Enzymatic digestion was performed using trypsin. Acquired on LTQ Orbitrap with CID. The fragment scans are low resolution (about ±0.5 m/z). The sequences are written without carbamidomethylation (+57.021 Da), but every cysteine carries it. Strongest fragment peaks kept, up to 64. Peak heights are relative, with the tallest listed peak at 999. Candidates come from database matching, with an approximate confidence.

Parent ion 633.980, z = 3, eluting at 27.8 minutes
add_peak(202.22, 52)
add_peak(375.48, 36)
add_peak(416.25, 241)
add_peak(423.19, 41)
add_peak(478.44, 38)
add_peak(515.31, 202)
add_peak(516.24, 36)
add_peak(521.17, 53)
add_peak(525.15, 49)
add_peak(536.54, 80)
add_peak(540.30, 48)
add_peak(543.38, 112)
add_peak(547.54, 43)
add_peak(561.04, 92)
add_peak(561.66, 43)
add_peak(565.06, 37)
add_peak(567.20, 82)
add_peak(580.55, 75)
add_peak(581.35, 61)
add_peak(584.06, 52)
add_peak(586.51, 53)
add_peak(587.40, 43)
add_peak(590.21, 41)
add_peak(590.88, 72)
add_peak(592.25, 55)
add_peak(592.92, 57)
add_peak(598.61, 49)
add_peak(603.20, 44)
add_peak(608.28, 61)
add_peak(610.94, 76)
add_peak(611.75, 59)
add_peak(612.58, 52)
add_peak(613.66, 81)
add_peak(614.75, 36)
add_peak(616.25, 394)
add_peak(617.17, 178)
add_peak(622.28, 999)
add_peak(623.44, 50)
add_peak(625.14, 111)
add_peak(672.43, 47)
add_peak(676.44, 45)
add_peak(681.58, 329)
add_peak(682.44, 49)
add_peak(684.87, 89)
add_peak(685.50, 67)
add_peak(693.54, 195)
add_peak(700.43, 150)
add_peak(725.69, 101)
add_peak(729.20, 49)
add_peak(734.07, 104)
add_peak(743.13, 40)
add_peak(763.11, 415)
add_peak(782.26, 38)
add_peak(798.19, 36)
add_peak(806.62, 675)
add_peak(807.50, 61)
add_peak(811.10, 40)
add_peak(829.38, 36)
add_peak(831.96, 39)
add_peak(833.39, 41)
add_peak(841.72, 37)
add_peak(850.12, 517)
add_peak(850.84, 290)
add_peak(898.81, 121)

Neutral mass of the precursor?
Evaluating 3 × (m/z − 1.00728) gives 1898.918 Da.

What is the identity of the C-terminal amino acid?
Arginine, symbol R.

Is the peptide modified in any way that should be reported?
None to report.

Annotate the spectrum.
202.22,b2+
416.25,y3+
515.31,y4+
516.24,y4+ iso1
521.17,b5-H2O+
543.38,y10++
567.20,y15+++
681.58,y12++
693.54,b13++
700.43,y6+
734.07,b14-H2O++
763.11,y13++
806.62,y14++
829.38,y7+
850.12,y15++

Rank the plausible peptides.
NSSSYFEGKAENAVLQR (99%)